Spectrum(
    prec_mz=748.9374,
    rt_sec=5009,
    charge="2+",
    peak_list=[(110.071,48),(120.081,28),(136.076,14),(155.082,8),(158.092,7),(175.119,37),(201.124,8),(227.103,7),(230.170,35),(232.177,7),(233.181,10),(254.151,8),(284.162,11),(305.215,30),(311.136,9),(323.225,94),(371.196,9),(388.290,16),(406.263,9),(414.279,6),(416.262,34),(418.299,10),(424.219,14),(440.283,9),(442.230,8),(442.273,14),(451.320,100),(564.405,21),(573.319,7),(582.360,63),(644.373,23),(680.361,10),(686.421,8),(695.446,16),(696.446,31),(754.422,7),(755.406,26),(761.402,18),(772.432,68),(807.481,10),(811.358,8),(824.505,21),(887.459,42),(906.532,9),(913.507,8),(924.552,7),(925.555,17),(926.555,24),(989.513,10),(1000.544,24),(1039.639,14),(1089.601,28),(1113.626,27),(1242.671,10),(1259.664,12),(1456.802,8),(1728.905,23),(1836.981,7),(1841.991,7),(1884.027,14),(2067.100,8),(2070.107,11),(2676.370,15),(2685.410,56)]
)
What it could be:
* TSLSALTQLMK[+304.2071], medium, 80%
Precursor neutral mass: 1495.860 Da
Annotated peaks: 284.16 b3-H2O+ | 305.22 whole tag | 371.20 b4-H2O+ | 442.23 b5-H2O+ | 451.32 y1+ | 573.32 b6+ | 582.36 y2+ | 695.45 y3+ | 924.55 y5+

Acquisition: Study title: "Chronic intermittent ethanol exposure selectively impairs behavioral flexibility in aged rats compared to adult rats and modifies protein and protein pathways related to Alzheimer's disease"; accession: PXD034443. Organism(s): Rattus norvegicus. Recorded for this sample: material: hippocampus; time: young adult (8 weeks old at start); tmt mix: ethanol gavage and water gavage rats; fraction: 12. Digestion: trypsin. Spectrometer: Q Exactive HF.